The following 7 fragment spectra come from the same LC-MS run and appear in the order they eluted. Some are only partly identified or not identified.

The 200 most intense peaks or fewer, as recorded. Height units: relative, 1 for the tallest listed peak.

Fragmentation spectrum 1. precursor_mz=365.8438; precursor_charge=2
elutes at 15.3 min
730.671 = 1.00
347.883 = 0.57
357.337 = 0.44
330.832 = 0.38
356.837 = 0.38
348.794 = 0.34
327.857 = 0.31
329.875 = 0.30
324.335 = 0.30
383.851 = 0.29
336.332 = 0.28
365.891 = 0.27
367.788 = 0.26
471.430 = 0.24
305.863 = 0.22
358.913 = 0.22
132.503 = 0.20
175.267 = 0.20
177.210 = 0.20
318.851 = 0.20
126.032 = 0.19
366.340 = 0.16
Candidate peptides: none found
Observed mass: 729.673 Da

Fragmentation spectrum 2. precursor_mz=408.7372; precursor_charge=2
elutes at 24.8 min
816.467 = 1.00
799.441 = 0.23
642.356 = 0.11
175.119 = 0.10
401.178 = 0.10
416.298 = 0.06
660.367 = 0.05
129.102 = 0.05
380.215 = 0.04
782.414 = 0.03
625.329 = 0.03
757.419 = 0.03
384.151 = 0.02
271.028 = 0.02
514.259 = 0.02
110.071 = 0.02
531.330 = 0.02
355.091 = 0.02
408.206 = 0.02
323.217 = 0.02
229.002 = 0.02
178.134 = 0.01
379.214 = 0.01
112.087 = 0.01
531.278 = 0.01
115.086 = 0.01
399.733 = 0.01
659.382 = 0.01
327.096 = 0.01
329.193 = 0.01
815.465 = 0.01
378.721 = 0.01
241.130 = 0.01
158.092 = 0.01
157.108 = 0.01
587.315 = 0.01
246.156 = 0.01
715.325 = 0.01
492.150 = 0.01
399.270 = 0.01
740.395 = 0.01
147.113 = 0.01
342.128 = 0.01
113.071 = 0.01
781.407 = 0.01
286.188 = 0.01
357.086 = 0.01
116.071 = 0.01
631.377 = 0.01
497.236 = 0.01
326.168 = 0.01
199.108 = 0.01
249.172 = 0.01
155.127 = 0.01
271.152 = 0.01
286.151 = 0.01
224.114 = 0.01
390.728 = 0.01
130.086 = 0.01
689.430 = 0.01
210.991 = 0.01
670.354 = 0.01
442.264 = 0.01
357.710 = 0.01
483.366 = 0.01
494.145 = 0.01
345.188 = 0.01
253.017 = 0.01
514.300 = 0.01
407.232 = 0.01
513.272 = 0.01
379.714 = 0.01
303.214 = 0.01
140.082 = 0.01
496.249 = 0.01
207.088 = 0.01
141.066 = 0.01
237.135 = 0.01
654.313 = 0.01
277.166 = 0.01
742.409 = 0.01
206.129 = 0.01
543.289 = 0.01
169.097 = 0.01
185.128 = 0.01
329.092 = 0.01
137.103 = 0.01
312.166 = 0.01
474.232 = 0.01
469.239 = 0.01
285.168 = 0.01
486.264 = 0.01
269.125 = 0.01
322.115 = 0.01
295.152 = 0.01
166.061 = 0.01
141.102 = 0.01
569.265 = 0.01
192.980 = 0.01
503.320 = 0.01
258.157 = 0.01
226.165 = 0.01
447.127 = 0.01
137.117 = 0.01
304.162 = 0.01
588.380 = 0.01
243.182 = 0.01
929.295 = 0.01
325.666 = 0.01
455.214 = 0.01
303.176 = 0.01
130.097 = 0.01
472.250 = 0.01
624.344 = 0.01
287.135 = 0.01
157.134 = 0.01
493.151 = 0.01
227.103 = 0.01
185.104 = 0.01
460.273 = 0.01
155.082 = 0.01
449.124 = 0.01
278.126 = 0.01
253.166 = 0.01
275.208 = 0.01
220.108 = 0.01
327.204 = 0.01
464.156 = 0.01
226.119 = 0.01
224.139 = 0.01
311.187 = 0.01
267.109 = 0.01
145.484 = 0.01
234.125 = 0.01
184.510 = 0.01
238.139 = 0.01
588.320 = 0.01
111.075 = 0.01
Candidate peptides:
1. REVSVAR: favoured
Observed mass: 815.460 Da
Peak identities:
immonium R-NH3: 112.087
y1-H2O: 157.108
y1-NH3: 158.092
y1: 175.119
y2: 246.156
a2: 258.157
b2-NH3: 269.125
b2: 286.151
p-H2O^2: 399.733
b4: 472.250
y5-NH3: 514.300
y5: 531.330
b6-H2O: 624.344
b6-NH3: 625.329
b6: 642.356
y6: 660.367
p: 816.467

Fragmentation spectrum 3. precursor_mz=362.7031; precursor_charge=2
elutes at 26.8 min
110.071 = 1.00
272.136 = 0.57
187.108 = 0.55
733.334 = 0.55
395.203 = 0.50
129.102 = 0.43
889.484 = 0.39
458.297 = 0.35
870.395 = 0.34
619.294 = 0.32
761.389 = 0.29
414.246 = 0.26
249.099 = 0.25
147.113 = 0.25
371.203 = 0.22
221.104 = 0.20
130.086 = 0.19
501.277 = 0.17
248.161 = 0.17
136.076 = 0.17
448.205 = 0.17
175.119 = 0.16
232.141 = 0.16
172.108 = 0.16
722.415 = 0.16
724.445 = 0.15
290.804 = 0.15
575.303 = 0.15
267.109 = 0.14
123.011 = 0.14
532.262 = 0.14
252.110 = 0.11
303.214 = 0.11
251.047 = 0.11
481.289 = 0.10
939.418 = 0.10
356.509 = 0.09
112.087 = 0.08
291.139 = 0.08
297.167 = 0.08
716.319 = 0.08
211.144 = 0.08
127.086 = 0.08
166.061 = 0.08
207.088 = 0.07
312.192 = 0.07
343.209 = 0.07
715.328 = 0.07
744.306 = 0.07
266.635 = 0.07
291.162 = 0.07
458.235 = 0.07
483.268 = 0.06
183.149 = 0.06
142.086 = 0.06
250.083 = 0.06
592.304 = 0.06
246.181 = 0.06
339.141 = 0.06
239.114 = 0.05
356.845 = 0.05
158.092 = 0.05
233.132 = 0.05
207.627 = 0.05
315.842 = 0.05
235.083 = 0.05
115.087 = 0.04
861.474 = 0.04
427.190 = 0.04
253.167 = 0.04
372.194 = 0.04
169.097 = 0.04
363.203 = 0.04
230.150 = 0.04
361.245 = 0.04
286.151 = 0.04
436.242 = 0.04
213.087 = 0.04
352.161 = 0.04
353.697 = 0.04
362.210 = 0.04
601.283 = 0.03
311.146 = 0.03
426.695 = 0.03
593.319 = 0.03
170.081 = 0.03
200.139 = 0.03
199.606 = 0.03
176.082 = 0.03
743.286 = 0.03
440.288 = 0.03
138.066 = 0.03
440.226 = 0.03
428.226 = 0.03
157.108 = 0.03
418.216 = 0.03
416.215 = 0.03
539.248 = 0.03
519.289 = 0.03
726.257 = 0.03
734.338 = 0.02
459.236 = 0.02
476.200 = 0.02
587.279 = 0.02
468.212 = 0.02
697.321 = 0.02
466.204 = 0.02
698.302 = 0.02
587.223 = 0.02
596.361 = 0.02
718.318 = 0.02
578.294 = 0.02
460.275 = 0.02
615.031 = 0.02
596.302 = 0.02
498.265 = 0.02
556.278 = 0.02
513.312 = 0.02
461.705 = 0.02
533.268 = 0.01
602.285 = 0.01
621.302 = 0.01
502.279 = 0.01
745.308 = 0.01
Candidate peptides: unassigned
Observed mass: 723.392 Da
A peptide near this m/z would explain some peaks: DVHNSHYGR, 3+, precursor 362.17. Ions: y1 175.119, y2 232.141, b3 352.161, y3 395.203, b4 466.204, y4 532.262, y5 619.294, y6 733.334, y7 870.395

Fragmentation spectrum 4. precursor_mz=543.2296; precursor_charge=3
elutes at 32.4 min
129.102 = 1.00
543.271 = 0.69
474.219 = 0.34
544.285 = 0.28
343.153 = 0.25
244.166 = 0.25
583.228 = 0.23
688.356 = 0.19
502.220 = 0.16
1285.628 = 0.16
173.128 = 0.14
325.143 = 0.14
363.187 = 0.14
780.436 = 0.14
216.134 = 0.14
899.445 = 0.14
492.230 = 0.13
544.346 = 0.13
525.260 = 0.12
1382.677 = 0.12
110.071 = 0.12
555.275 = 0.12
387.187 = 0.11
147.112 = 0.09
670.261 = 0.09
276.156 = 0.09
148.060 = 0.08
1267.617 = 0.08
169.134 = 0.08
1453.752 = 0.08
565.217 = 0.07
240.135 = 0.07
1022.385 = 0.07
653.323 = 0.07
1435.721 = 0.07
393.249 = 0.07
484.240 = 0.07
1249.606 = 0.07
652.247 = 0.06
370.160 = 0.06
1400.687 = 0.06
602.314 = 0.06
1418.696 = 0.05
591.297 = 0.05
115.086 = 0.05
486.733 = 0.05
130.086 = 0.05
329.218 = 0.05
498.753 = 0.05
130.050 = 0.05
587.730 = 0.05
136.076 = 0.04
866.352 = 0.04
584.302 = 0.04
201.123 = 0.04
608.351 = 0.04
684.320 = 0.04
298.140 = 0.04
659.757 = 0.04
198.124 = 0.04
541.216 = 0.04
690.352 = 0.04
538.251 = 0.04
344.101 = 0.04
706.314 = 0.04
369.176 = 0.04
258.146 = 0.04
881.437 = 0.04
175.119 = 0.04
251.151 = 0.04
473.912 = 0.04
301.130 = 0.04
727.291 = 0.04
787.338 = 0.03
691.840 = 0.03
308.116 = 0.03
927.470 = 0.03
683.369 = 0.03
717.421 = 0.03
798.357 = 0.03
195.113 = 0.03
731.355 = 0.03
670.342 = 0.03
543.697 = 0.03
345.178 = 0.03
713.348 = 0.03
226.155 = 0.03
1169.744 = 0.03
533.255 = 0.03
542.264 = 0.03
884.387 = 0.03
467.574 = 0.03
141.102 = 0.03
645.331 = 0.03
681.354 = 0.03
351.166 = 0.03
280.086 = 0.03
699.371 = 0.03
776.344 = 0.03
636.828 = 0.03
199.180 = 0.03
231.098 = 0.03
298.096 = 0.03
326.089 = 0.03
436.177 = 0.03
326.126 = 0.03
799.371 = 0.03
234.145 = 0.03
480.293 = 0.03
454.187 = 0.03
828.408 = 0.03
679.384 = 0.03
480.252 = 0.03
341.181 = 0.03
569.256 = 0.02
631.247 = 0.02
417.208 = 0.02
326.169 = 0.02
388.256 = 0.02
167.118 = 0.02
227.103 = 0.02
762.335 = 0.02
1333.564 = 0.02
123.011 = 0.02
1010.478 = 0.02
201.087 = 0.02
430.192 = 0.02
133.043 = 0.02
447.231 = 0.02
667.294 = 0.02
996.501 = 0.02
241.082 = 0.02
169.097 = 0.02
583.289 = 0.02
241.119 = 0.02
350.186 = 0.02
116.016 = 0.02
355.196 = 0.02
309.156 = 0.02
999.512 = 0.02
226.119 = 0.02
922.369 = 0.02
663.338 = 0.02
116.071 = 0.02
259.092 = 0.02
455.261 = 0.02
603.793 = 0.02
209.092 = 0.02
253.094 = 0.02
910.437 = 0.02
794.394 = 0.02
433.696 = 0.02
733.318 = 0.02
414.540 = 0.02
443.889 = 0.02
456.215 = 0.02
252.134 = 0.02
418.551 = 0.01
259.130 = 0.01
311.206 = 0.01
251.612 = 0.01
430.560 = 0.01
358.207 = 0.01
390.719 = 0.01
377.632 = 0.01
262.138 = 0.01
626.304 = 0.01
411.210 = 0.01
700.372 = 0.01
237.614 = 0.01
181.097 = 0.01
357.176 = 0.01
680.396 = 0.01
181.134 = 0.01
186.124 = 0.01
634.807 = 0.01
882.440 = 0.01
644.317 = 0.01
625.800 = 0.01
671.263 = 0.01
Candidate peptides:
1. RGAGC(cam)PYC(cam)HDSGYK: probable
Calculated mass: 1626.6667 Da; Observed mass: 1626.667 Da; Residues whose order the peaks leave open: R1-C5, P6-Y7
Peak identities:
immonium H: 110.071
y1-H2O: 129.102
y1-NH3: 130.086
immonium C(cam): 133.043
immonium Y: 136.076
y1: 147.112
b5^2: 251.612
b5: 502.220
y5: 569.256
b10^2: 587.730
b11^2: 631.247
b12^2: 659.757
y6: 706.314
y13-H2O^2: 727.291
b7: 762.335
y7: 866.352
b8: 922.369

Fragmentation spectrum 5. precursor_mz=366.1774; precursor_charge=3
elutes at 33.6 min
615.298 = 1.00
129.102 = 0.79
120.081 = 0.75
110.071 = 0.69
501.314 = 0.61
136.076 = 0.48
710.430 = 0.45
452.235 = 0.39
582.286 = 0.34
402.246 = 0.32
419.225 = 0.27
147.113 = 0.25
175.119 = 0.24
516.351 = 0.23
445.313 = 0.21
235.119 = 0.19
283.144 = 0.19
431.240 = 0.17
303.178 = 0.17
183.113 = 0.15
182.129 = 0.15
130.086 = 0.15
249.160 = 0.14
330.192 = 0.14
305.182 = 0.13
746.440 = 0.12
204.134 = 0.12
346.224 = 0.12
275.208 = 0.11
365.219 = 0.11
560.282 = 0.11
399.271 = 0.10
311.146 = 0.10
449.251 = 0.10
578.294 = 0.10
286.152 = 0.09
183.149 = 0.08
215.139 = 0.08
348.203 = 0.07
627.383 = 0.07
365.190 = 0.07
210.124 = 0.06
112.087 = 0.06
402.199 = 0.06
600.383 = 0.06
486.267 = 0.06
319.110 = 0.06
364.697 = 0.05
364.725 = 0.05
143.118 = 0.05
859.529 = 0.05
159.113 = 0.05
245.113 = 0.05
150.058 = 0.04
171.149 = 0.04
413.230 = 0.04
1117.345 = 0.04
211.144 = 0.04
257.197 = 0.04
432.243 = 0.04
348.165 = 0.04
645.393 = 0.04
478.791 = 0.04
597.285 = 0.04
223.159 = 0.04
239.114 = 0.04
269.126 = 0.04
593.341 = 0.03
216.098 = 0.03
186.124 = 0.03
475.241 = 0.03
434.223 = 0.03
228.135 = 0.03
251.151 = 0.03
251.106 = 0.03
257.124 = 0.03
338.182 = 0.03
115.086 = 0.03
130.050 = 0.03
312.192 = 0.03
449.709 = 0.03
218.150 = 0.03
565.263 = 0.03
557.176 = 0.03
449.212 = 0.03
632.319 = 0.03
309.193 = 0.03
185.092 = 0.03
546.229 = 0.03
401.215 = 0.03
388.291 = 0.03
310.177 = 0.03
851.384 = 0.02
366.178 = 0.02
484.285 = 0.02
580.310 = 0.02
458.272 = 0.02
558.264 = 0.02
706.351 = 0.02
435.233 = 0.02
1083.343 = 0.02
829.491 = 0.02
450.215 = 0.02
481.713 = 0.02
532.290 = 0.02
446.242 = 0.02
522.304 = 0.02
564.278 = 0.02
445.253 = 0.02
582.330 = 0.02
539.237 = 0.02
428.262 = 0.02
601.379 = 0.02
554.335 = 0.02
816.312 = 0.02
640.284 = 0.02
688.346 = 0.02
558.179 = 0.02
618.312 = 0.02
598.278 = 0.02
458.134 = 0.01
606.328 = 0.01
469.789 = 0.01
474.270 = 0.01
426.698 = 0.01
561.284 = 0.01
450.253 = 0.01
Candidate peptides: not identified
Observed mass: 1095.510 Da
A peptide near this m/z would explain some peaks: HPLTEAGIKK, 3+, precursor 365.22. Ions: y1 147.113, b2 235.119, y2 275.208, b3 348.203, y3 388.291, y4 445.313, b4 449.251, y5 516.351, b5 578.294, y6 645.393, b7 706.351, y7 746.440, y8 859.529

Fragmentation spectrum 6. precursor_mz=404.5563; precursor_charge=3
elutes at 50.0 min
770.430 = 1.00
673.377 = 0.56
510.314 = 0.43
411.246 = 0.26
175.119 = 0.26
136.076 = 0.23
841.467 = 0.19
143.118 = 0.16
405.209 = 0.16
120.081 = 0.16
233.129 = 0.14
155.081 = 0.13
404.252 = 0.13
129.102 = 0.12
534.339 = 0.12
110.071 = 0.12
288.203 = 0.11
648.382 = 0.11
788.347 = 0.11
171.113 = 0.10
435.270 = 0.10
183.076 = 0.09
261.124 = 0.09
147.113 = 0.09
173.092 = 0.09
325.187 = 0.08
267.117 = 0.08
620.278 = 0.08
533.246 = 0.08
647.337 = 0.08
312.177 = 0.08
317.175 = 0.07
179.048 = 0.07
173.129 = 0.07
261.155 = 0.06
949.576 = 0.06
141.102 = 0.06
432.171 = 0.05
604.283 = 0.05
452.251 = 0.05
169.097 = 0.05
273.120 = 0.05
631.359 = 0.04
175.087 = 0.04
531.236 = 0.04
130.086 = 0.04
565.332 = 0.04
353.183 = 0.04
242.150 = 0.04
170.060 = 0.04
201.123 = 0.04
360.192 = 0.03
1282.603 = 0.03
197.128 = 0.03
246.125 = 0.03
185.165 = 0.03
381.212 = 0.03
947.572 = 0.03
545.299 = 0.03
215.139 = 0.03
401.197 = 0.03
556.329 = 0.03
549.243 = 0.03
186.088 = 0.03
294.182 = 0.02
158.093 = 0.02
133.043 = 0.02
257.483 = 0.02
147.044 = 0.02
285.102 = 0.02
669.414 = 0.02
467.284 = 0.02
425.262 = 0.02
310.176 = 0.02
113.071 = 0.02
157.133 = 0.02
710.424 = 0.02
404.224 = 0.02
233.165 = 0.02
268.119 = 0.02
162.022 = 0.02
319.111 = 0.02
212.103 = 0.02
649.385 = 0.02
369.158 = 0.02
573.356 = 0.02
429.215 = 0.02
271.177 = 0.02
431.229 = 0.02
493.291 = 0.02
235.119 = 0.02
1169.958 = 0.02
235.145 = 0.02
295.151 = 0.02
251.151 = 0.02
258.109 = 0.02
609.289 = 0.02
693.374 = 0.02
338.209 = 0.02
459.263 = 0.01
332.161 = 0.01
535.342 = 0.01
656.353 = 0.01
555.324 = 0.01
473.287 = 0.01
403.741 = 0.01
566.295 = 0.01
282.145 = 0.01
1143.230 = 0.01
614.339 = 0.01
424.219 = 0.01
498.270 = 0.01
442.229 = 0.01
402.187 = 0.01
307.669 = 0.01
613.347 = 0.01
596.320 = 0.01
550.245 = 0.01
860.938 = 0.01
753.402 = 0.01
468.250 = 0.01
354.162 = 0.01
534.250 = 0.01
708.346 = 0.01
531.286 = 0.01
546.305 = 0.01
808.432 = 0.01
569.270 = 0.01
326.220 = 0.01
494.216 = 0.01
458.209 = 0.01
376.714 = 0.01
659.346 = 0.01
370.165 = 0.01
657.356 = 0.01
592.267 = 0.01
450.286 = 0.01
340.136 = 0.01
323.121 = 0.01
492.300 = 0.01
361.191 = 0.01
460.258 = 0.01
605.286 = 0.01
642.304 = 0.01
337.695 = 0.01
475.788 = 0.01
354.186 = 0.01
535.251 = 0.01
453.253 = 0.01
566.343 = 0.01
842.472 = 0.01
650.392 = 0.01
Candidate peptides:
1. EAGLAPYVVHR: secure
Calculated mass: 1210.6459 Da; Observed mass: 1210.647 Da; Residues whose order the peaks leave open: E1-G3
Peak identities:
immonium H: 110.071
immonium Y: 136.076
internal-AP-CO: 141.102
internal-GL-CO: 143.118
y1-NH3: 158.093
internal-AP: 169.097
internal-GL: 171.113
a2: 173.092
y1: 175.119
b2-H2O: 183.076
internal-PY-CO: 233.129
internal-AGL: 242.150
b3: 258.109
internal-PY: 261.124
y2-NH3: 295.151
y2: 312.177
internal-APY: 332.161
b4-H2O: 353.183
b4-H2O iso1: 354.186
internal-PYV: 360.192
y3: 411.246
b5-H2O: 424.219
internal-APYV: 431.229
b5: 442.229
internal-PYVV: 459.263
y4-H2O: 492.300
y4-NH3: 493.291
y4: 510.314
internal-PYVVH: 596.320
y5-NH3: 656.353
y5-NH3 iso1: 657.356
y5: 673.377
y6-NH3: 753.402
y6: 770.430
y7: 841.467
y7 iso1: 842.472

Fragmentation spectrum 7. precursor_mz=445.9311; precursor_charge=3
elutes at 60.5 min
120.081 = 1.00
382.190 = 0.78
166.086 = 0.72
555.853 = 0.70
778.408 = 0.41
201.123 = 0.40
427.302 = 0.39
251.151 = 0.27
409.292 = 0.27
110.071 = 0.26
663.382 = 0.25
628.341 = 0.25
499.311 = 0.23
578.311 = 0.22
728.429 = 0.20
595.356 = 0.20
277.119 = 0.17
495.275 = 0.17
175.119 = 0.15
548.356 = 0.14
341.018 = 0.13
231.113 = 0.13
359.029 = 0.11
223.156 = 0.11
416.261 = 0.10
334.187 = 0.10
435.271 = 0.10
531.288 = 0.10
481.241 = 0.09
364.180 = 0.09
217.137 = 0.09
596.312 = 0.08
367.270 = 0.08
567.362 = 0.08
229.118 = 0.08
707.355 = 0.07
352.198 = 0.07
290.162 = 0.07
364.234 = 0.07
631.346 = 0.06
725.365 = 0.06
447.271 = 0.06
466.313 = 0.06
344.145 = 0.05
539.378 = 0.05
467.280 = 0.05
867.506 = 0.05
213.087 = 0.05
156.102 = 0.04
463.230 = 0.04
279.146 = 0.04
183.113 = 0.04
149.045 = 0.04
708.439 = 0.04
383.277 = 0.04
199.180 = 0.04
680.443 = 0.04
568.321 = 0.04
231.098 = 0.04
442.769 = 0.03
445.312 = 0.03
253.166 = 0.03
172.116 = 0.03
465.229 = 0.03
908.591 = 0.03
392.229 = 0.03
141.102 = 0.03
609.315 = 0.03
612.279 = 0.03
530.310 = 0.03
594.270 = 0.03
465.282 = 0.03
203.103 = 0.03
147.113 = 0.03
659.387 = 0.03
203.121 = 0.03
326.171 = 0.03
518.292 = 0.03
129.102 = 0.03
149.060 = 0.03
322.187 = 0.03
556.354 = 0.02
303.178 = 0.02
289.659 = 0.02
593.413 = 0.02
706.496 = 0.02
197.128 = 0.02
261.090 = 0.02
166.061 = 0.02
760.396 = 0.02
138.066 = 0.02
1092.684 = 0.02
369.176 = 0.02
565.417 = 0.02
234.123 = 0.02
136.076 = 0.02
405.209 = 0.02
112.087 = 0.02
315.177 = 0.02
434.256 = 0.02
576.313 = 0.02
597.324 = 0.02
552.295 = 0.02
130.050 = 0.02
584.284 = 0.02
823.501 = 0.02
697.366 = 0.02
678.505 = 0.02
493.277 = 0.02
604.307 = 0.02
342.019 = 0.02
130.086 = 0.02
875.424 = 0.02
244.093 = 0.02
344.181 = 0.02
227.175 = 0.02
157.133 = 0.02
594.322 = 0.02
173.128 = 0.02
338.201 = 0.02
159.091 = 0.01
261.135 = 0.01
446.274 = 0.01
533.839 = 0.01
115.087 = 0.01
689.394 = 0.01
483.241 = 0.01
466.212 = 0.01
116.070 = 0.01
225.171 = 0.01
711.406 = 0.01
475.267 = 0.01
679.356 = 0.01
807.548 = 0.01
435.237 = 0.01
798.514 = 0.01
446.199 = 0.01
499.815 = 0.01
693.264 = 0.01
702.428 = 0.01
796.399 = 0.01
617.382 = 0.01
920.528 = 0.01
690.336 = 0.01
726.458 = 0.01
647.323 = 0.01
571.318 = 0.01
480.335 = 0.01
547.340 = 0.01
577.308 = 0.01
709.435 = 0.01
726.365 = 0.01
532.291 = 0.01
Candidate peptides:
1. RIPVELPDLAGR: probable
Calculated mass: 1334.7670 Da; Observed mass: 1334.771 Da; Residues whose order the peaks leave open: R1-V4, A10-G11
Peak identities:
immonium R-NH3: 112.087
y1: 175.119
b2-NH3: 253.166
y3: 303.178
y4: 416.261
b4: 466.313
y5: 531.288
y5 iso1: 532.291
a5: 567.362
b5: 595.356
y6: 628.341
a6: 680.443
b6: 708.439
Likely interfering peptide: IDDLIFR, 2+, precursor 446.25. Ions: b2 229.118, y2 322.187, b3 344.145, y3 435.271, y4 548.356, y5 663.382, y6 778.408

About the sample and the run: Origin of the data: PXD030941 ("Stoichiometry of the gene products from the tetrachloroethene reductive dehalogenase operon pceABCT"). Digestion enzyme: trypsin. Analysis was carried out on Orbitrap Exploris 480.